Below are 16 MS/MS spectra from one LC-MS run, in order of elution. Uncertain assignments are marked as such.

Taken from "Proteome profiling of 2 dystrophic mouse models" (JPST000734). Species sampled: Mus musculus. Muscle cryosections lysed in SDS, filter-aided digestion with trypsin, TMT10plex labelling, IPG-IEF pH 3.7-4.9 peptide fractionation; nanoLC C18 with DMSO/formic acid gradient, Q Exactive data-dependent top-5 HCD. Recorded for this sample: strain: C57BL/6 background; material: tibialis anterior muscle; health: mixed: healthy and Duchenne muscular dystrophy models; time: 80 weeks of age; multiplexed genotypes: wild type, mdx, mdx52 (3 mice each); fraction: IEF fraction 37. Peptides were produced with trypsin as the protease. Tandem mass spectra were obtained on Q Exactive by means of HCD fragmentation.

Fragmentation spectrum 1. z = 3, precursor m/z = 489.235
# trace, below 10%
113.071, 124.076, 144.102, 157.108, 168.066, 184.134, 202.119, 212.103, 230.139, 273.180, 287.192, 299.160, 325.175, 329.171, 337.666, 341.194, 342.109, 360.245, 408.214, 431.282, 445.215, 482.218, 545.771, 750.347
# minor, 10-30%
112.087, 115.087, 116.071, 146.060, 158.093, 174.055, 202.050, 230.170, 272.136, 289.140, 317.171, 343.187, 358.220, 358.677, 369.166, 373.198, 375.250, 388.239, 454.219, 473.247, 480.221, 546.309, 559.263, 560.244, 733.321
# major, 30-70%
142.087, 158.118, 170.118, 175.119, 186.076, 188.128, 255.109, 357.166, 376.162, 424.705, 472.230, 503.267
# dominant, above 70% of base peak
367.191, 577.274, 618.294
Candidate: (tmt)-GTDDDRPSW(diox)R (highly likely)
PTMs: a TMT 6/10/11-plex tag on the N-terminus and dioxidation on W9 | Bonds covered: 8 of 9 | Observed mass: 1464.683 Da
Annotated peaks: 112.087 imm(R-NH3), 157.108 y1-H2O, 158.093 y1-NH3, 175.119 y1, 230.170 cleaved tag, 272.136 internal DR, 287.192 b1, 289.140 y4++, 341.194 internal RPS, 358.677 y5-NH3++, 360.245 a2, 367.191 y5++, 376.162 y2-NH3, 388.239 b2, 424.705 y6++, 445.215 b6++, 480.221 y3, 482.218 y7++, 503.267 b3, 559.263 y4-H2O, 560.244 y4-NH3, 577.274 y4, 618.294 b4, 733.321 b5

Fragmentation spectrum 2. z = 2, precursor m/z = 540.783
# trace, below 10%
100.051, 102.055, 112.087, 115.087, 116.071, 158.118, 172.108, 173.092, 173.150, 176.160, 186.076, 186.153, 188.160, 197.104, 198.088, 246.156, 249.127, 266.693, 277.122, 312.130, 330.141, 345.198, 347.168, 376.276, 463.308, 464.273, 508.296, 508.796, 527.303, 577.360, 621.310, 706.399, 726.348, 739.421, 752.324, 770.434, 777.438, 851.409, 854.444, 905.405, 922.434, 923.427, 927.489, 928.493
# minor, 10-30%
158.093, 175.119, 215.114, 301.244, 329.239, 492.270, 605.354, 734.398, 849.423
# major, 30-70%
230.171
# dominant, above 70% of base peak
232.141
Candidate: (tmt)-VM(diox)LEDGR (highly likely)
PTMs: a TMT 6/10/11-plex tag on the N-terminus and dioxidation on M2 | Bonds covered: 6 of 6 | Observed mass: 1079.551 Da
Annotated peaks: 102.055 imm(E), 112.087 imm(R-NH3), 158.093 y1-NH3, 175.119 y1, 215.114 y2-NH3, 230.171 cleaved tag, 232.141 y2, 249.127 internal M(diox)L-CO, 277.122 internal M(diox)L, 301.244 a1, 329.239 b1, 330.141 y3-NH3, 347.168 y3, 464.273 a2, 492.270 b2, 577.360 a3, 605.354 b3, 706.399 a4, 734.398 b4, 752.324 y6, 849.423 b5

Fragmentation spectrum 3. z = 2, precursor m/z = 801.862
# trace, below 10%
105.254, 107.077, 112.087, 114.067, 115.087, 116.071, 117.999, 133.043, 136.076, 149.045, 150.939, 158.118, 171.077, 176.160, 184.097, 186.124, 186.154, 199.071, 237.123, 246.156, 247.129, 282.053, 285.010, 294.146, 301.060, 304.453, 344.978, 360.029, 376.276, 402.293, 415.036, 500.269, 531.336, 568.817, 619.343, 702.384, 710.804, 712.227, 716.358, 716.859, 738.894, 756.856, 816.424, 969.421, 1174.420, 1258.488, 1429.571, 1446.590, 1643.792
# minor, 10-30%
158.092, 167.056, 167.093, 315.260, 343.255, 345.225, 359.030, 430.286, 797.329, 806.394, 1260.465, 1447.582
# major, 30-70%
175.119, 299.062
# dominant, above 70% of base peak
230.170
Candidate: (tmt)-LSTC(cam)DM(diox)C(cam)EVAR (highly likely)
PTMs: a TMT 6/10/11-plex tag on the N-terminus, carbamidomethylation on C4, dioxidation on M6 and carbamidomethylation on C7 | Bonds covered: 8 of 10 | Observed mass: 1601.709 Da
Annotated peaks: 112.087 imm(R-NH3), 133.043 imm(C(cam)), 158.092 y1-NH3, 175.119 y1, 230.170 cleaved tag, 246.156 y2, 315.260 a1, 343.255 b1, 345.225 y3, 402.293 a2, 430.286 b2, 531.336 b3, 797.329 y6, 806.394 b5, 969.421 b6, 1258.488 b8, 1260.465 y10

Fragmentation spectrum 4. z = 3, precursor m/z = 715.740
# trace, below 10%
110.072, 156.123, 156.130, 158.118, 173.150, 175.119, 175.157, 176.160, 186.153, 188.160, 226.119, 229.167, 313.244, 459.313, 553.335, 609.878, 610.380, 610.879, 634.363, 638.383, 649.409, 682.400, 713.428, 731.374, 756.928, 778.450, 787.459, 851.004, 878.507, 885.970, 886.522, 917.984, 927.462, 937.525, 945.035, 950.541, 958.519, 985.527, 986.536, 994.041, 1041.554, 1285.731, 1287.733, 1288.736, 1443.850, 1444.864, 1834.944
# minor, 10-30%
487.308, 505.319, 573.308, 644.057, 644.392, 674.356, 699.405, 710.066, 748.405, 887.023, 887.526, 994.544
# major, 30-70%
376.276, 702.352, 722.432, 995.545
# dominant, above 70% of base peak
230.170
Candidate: (tmt)-DK(succ)EPQLK(tmt)NEEK(tmt) (highly likely)
PTMs: a TMT 6/10/11-plex tag on the N-terminus, succinylation on K2, a TMT 6/10/11-plex tag on K7 and a TMT 6/10/11-plex tag on K11 | Bonds covered: 8 of 10 | Observed mass: 2144.198 Da
Annotated peaks: 230.170 cleaved tag, 376.276 y1, 487.308 y2-H2O, 505.319 y2, 553.335 y5++, 573.308 b2, 609.878 y6++, 610.380 y6++ isotope, 610.879 y6++ 2nd isotope, 634.363 y3, 674.356 a3, 699.405 b7++, 702.352 b3, 710.066 precursor-NH3+++, 713.428 y8-H2O++, 722.432 y8++, 731.374 y4-NH3, 748.405 y4, 927.462 b5, 1443.850 y8

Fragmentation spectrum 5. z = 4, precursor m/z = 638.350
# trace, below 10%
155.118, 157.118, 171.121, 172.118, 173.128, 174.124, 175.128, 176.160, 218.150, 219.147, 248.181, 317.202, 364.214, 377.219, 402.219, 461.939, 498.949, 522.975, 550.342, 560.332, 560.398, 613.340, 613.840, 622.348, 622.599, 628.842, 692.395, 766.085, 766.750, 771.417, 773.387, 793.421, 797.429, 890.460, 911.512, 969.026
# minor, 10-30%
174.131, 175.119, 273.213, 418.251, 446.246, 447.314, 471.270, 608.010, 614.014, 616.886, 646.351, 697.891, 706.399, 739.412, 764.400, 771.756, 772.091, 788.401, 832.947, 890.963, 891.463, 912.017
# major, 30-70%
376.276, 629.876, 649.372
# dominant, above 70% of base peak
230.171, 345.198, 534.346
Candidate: (tmt)-DTPPK(tmt)REEM(diox)VLDDSAK(tmt) (highly likely)
PTMs: a TMT 6/10/11-plex tag on the N-terminus, a TMT 6/10/11-plex tag on K5, dioxidation on M9 and a TMT 6/10/11-plex tag on K16 | Bonds covered: 8 of 15 | Observed mass: 2549.371 Da
Annotated peaks: 230.171 cleaved tag, 317.202 a1, 345.198 b1, 376.276 y1, 418.251 a2, 446.246 b2, 447.314 y2, 471.270 b8+++, 534.346 y3, 649.372 y4, 697.891 b8-NH3++, 706.399 b8++, 764.400 y5

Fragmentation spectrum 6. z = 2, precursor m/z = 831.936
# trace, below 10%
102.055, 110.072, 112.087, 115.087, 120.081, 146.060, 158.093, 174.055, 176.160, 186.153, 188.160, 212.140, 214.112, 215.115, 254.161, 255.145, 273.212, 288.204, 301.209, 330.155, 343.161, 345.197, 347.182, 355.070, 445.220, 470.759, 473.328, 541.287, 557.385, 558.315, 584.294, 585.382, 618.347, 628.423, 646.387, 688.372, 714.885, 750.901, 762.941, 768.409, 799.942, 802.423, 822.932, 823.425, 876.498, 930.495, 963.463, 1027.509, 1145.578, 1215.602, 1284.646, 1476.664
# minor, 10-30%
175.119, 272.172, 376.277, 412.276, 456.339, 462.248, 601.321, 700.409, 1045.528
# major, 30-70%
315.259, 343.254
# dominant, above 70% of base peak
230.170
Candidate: (tmt)-LIEDTEDW(kyn)RPR (highly likely)
PTMs: a TMT 6/10/11-plex tag on the N-terminus and oxidation to kynurenine on W8 | Bonds covered: 8 of 10 | Observed mass: 1661.857 Da
Annotated peaks: 102.055 imm(E), 112.087 imm(R-NH3), 158.093 y1-NH3, 175.119 y1, 230.170 cleaved tag, 254.161 y2-H2O, 255.145 y2-NH3, 272.172 y2, 315.259 a1, 343.254 b1, 347.182 internal W(kyn)R, 456.339 b2, 557.385 a3, 585.382 b3, 601.321 y4-NH3, 618.347 y4, 700.409 b4, 822.932 precursor-H2O++, 823.425 precursor-NH3++, 930.495 b6, 963.463 y7, 1027.509 b7-H2O, 1045.528 b7

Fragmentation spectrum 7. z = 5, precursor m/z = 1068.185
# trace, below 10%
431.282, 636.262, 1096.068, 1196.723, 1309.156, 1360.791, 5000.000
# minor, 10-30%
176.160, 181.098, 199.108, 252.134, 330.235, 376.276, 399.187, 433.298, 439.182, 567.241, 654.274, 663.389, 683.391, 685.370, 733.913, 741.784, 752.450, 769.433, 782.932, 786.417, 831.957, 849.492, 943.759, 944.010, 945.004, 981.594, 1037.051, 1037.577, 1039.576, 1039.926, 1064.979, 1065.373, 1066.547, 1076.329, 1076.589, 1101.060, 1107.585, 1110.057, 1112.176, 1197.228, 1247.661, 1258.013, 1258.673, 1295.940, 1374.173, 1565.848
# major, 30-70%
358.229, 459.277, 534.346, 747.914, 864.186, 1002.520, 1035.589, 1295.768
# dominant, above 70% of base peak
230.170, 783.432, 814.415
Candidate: (tmt)-QTPEEPPK(tmt)EAPPEDQSPTAEEPTGIFLK(tmt)K(tmt)PDSVSVETGK(tmt) picked at isotope +1 (almost certain)
PTMs: a TMT 6/10/11-plex tag on the N-terminus, a TMT 6/10/11-plex tag on K8, a TMT 6/10/11-plex tag on K28, a TMT 6/10/11-plex tag on K29 and a TMT 6/10/11-plex tag on K39 | Bonds covered: 23 of 38 | Observed mass: 5335.889 Da (M+1 peak)
Annotated peaks: 181.098 internal TP-H2O, 199.108 internal TP, 230.170 cleaved tag, 330.235 a1, 358.229 b1, 376.276 y1, 399.187 internal PTAE, 431.282 a2, 433.298 y2, 439.182 internal PPED, 459.277 b2, 534.346 y3, 567.241 internal PPEDQ, 654.274 internal PPEDQS, 663.389 y4, 683.391 b8++, 685.370 b4, 747.914 b9++, 752.450 internal PPK(tmt)EA, 783.432 b10++, 786.417 a5, 814.415 b5, 831.957 b11++, 849.492 y6, 864.186 y18+++, 945.004 b13++, 981.594 y12++, 1002.520 b14++, 1035.589 y8, 1039.926 y23+++, 1066.547 b15++, 1101.060 b16-H2O++, 1110.057 b16++, 1196.723 y16++, 1197.228 y16++ isotope, 1247.661 y10, 1295.768 y18++, 1309.156 b20++, 1565.848 b10

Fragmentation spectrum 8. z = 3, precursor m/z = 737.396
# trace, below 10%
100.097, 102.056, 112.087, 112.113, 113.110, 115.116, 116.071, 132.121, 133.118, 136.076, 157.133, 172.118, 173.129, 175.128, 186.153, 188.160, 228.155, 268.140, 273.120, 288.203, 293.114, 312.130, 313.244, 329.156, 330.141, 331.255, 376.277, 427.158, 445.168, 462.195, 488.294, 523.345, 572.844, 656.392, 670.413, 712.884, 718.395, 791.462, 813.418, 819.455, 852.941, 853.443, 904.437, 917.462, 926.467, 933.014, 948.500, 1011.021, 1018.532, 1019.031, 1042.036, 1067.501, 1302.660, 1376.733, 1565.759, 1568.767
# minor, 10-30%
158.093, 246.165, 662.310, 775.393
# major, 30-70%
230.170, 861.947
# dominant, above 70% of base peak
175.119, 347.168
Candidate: unassigned
Observed mass: 2209.166 Da

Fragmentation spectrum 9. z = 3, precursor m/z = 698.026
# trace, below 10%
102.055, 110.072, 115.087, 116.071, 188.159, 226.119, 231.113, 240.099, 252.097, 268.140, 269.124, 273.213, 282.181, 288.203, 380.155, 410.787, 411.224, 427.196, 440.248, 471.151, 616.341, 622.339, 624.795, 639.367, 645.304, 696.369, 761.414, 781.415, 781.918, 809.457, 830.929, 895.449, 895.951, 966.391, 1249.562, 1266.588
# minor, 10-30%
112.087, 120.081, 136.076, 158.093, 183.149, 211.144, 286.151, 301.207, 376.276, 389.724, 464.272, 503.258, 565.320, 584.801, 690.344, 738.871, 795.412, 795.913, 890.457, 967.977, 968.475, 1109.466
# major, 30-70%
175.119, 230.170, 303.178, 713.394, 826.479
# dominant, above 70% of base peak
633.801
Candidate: (tmt)-AYTGREFD(-h2o)DLPLAEQR (about even) / (tmt)-AYTGREFDD(-h2o)LPLAEQR (about even)
Same sequence; the site is what is uncertain.
Observed mass: 2091.056 Da
Annotated peaks for the first candidate: 102.055 imm(E), 112.087 imm(R-NH3), 120.081 imm(F), 136.076 imm(Y), 158.093 y1-NH3, 175.119 y1, 183.149 internal LP-CO, 211.144 internal LP, 230.170 cleaved tag, 273.213 a1, 282.181 internal PLA, 286.151 y2-NH3, 301.207 b1, 303.178 y2, 389.724 b5++, 411.224 internal PLAE, 464.272 b2, 503.258 y4, 565.320 b3, 616.341 y5, 622.339 b4, 624.795 b9-H2O++, 633.801 b9++, 690.344 b10++, 696.369 y6-NH3, 713.394 y6, 738.871 b11++, 761.414 b5-NH3, 795.412 b12++, 795.913 b12++ isotope, 809.457 y7-NH3, 826.479 y7, 830.929 b13++, 890.457 b6-NH3, 895.449 b14++, 895.951 b14++ isotope, 1249.562 b9-NH3, 1266.588 b9

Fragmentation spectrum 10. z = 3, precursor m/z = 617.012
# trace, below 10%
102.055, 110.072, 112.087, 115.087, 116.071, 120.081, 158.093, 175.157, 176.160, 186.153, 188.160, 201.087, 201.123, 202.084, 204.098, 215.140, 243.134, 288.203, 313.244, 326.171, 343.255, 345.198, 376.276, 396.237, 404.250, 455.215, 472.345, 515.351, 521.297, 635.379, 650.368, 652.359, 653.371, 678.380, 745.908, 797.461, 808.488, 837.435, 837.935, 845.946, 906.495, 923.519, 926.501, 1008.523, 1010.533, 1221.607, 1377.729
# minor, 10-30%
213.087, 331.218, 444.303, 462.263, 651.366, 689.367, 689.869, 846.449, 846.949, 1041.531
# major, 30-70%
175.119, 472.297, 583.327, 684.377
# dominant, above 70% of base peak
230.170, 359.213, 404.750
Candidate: (tmt)-ELPDLEDLM(diox)K(tmt)R (highly likely)
PTMs: a TMT 6/10/11-plex tag on the N-terminus, dioxidation on M9 and a TMT 6/10/11-plex tag on K10 | Bonds covered: 7 of 10 | Observed mass: 1848.014 Da
Annotated peaks: 102.055 imm(E), 112.087 imm(R-NH3), 158.093 y1-NH3, 175.119 y1, 213.087 internal PD, 215.140 internal LE-CO, 230.170 cleaved tag, 243.134 internal LE, 326.171 internal LPD, 331.218 a1, 359.213 b1, 396.237 y4-NH3++, 404.750 y4++, 444.303 a2, 455.215 internal PDLE, 462.263 y5++, 472.297 b2, 515.351 y2-NH3, 521.297 internal M(diox)K(tmt), 583.327 y7++, 678.380 y3-NH3, 684.377 b4, 689.367 y9++, 689.869 y9++ isotope, 745.908 y10++, 797.461 b5, 808.488 y4, 906.495 y5-NH3, 923.519 y5, 926.501 b6, 1041.531 b7, 1377.729 y9

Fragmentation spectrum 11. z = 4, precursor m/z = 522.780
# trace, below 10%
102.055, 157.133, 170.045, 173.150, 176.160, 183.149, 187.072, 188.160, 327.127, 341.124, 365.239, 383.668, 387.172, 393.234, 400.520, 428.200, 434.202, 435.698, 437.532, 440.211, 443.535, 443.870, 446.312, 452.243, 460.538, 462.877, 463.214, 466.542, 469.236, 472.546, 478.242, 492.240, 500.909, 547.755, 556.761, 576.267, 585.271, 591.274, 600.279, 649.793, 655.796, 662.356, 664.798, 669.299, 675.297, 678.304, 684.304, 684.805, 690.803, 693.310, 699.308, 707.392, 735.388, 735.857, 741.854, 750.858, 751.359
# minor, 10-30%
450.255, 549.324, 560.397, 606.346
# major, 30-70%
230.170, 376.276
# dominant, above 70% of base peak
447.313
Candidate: (tmt)-YGVGEPLESESLIAK(tmt), carrying a calcium ion in place of two protons (+37.947 Da) at an undetermined site (highly likely)
Observed mass: 2087.091 Da
Annotated peaks: 102.055 imm(E), 187.072 internal GE, 230.170 cleaved tag, 365.239 a1, 376.276 y1, 393.234 b1, 447.313 y2, 450.255 b2, 549.324 b3, 560.397 y3, 606.346 b4, 707.392 a5, 735.388 b5

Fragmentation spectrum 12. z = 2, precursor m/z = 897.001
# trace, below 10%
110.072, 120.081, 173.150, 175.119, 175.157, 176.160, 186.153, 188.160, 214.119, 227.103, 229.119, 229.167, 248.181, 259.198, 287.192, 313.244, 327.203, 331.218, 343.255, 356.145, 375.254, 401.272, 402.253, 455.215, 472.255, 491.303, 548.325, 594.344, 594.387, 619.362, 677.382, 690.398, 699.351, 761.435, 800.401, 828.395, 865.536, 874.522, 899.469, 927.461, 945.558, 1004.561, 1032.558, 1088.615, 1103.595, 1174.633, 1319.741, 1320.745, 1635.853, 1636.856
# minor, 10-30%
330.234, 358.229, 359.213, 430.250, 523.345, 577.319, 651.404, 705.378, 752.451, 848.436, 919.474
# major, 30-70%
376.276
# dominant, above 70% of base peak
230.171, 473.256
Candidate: (tmt)-EAFQE(me)ALAAAGDK(tmt) (highly likely)
PTMs: a TMT 6/10/11-plex tag on the N-terminus, methylation on E5 and a TMT 6/10/11-plex tag on K13 | Bonds covered: 12 of 12 | Observed mass: 1791.987 Da
Annotated peaks: 120.081 imm(F), 214.119 internal AAA, 230.171 cleaved tag, 327.203 internal ALAA, 331.218 a1, 359.213 b1, 376.276 y1, 402.253 a2, 430.250 b2, 491.303 y2, 548.325 y3, 577.319 b3, 619.362 y4, 677.382 a4, 690.398 y5, 705.378 b4, 761.435 y6, 848.436 b5, 874.522 y7, 919.474 b6, 945.558 y8, 1004.561 a7, 1032.558 b7, 1088.615 y9, 1103.595 b8, 1174.633 b9

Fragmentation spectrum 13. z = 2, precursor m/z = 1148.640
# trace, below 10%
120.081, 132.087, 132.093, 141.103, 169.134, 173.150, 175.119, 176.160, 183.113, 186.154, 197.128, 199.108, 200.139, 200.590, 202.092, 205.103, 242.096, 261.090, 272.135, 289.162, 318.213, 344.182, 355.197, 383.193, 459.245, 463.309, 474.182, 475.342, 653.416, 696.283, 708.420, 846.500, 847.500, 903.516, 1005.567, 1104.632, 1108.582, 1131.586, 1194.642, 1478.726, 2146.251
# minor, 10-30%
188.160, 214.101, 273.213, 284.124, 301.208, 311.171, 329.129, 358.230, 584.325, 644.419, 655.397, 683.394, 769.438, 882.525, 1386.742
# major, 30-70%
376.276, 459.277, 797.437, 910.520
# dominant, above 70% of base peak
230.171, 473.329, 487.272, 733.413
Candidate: (tmt)-AGEPVNIPADVTGLP(ox)M(ox)PK(tmt) (more likely than not)
Observed mass: 2295.265 Da
Annotated peaks: 169.134 internal PV-CO, 197.128 internal PV, 230.171 cleaved tag, 261.090 internal P(ox)M(ox), 273.213 a1, 284.124 internal GEP, 301.208 b1, 311.171 internal PVN, 358.230 b2, 376.276 y1, 383.193 internal GEPV, 459.277 a3, 473.329 y2, 487.272 b3, 584.325 b4, 655.397 a5, 683.394 b5, 733.413 y4, 769.438 a6, 797.437 b6, 846.500 y5, 847.500 y5 isotope, 882.525 a7, 903.516 y6, 910.520 b7, 1386.742 y11

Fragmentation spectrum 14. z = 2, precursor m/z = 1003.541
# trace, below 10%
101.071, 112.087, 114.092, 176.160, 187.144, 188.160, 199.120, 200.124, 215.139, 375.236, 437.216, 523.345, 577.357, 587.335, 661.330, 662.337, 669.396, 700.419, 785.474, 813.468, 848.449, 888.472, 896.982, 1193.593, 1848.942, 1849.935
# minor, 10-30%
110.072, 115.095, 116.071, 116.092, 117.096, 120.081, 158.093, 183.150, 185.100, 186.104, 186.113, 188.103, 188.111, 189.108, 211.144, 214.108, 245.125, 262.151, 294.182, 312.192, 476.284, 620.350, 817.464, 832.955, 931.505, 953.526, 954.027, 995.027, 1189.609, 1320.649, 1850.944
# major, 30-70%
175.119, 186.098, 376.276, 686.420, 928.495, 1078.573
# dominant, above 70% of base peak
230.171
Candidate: (tmt)-LQGGK(succ)DFNMPLTISR (highly likely)
PTMs: a TMT 6/10/11-plex tag on the N-terminus and succinylation on K5 | Bonds covered: 9 of 14 | Observed mass: 2005.067 Da
Annotated peaks: 101.071 imm(Q), 112.087 imm(R-NH3), 120.081 imm(F), 158.093 y1-NH3, 175.119 y1, 230.171 cleaved tag, 245.125 y2-NH3, 262.151 y2, 294.182 internal PLT-H2O, 312.192 internal PLT, 375.236 y3, 476.284 y4, 669.396 y6-NH3, 686.420 y6, 785.474 a5, 813.468 b5, 817.464 y7, 928.495 b6, 931.505 y8, 995.027 precursor-NH3++, 1078.573 y9, 1189.609 b8, 1193.593 y10, 1320.649 b9

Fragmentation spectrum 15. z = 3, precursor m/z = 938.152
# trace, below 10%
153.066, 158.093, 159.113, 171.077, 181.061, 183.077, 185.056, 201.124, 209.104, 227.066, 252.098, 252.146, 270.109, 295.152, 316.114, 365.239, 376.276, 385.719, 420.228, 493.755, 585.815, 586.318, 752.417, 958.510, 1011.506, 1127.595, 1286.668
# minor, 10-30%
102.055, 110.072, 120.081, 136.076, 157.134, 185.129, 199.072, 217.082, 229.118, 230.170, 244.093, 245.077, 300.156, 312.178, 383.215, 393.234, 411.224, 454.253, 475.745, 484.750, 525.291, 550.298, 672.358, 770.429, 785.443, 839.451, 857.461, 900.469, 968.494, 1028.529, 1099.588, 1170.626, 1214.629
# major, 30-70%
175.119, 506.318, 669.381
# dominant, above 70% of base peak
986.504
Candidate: (tmt)-YLYTSEIALDEASVQDLFAAAHR (almost certain)
PTMs: a TMT 6/10/11-plex tag on the N-terminus | Bonds covered: 19 of 22 | Observed mass: 2811.434 Da | Specificity: one end was not made by the enzyme
Annotated peaks: 102.055 imm(E), 110.072 imm(H), 120.081 imm(F), 136.076 imm(Y), 157.134 internal IA-CO, 158.093 y1-NH3, 175.119 y1, 185.129 internal IA, 199.072 internal SE-H2O, 201.124 internal LD-CO, 209.104 internal AH, 217.082 internal SE, 227.066 internal DE-H2O, 229.118 internal LD, 230.170 cleaved tag, 244.093 internal QD, 245.077 internal DE, 295.152 y2-NH3, 300.156 internal ALD, 312.178 y2, 316.114 internal DEA, 365.239 a1, 383.215 y3, 393.234 b1, 454.253 y4, 506.318 b2, 525.291 y5, 669.381 b3, 672.358 y6, 752.417 b4-H2O, 770.429 b4, 785.443 y7, 839.451 b5-H2O, 857.461 b5, 900.469 y8, 958.510 a6, 968.494 b6-H2O, 986.504 b6, 1011.506 y9-NH3, 1028.529 y9, 1099.588 b7, 1127.595 y10, 1170.626 b8, 1214.629 y11

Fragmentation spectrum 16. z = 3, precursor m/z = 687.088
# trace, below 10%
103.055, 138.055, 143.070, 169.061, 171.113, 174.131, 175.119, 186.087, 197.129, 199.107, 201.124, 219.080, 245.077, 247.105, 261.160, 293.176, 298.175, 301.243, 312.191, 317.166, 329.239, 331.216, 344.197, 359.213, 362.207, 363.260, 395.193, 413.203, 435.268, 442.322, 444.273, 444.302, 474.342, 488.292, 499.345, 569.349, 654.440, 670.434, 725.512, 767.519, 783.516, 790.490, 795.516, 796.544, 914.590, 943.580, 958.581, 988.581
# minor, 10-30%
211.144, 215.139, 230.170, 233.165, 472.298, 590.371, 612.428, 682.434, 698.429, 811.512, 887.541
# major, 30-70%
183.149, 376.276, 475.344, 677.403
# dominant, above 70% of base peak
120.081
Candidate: (tmt)-ELP(ox)LIFITPLSDVK(tmt) (about even)
Observed mass: 2058.242 Da
Annotated peaks: 120.081 imm(F), 171.113 internal TP-CO, 183.149 internal PL-CO, 197.129 internal IT-H2O, 199.107 internal TP, 201.124 internal LS, 211.144 internal PL, 215.139 internal IT, 230.170 cleaved tag, 233.165 internal IF-CO, 261.160 internal IF, 298.175 internal PLS, 312.191 internal ITP, 331.216 a1, 344.197 internal FIT-H2O, 359.213 b1, 362.207 internal FIT, 376.276 y1, 413.203 internal PLSD, 435.268 y6-H2O++, 444.273 y6++, 444.302 a2, 472.298 b2, 475.344 y2, 590.371 y3, 670.434 a4, 677.403 y4, 698.429 b4, 783.516 a5, 790.490 y5, 811.512 b5, 887.541 y6, 958.581 b6, 988.581 y7